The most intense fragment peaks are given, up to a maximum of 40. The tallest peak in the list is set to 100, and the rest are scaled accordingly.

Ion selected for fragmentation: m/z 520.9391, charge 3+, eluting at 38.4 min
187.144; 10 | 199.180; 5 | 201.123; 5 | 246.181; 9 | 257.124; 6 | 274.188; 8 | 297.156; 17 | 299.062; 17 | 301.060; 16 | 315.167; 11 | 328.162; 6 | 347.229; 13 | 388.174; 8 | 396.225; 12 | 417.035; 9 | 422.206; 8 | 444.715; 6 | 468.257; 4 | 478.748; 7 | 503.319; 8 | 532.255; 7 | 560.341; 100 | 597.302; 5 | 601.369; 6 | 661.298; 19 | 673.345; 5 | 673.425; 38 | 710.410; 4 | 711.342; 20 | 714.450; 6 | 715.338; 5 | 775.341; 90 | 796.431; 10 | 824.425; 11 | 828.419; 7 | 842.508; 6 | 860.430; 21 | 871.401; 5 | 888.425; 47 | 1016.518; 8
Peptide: STVGTVTEIHDFVR
Match confidence: 0.60
Competing matches: none of these (confidence 0.40)
Neutral mass: 1559.795 Da
Fragment ions:
187.144; 10 <n/a> | 199.180; 5 <n/a> | 201.123; 5 <n/a> | 246.181; 9 <n/a> | 257.124; 6 <n/a> | 274.188; 8 <y2> | 297.156; 17 <n/a> | 299.062; 17 <n/a> | 301.060; 16 <n/a> | 315.167; 11 <n/a> | 328.162; 6 <n/a> | 347.229; 13 <n/a> | 388.174; 8 <n/a> | 396.225; 12 <n/a> | 417.035; 9 <n/a> | 422.206; 8 <n/a> | 444.715; 6 <n/a> | 468.257; 4 <n/a> | 478.748; 7 <n/a> | 503.319; 8 <n/a> | 532.255; 7 <n/a> | 560.341; 100 <n/a> | 597.302; 5 <n/a> | 601.369; 6 <n/a> | 661.298; 19 <n/a> | 673.345; 5 <y5> | 673.425; 38 <n/a> | 710.410; 4 <n/a> | 711.342; 20 <n/a> | 714.450; 6 <n/a> | 715.338; 5 <n/a> | 775.341; 90 <n/a> | 796.431; 10 <n/a> | 824.425; 11 <n/a> | 828.419; 7 <n/a> | 842.508; 6 <n/a> | 860.430; 21 <n/a> | 871.401; 5 <n/a> | 888.425; 47 <n/a> | 1016.518; 8 <y8>
Likely co-fragmented peptide: M[Oxidation]RLDENLIGGVTVK, charge 3, m/z 520.95; its peaks: y2 246.181, y3 347.229, y5 503.319, b4 532.255, y6 560.341, b5 661.298, y7 673.425, b6 775.341, b7 888.425

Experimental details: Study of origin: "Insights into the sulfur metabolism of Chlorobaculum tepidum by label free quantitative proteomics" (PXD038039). Source organism: Chlorobaculum tepidum TLS. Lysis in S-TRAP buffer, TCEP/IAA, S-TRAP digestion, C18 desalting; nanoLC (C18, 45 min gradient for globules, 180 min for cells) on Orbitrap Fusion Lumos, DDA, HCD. The sample: material: extracellular sulfur globules; time: 40 hours post incubation. Digest: trypsin. Fragmentation = HCD.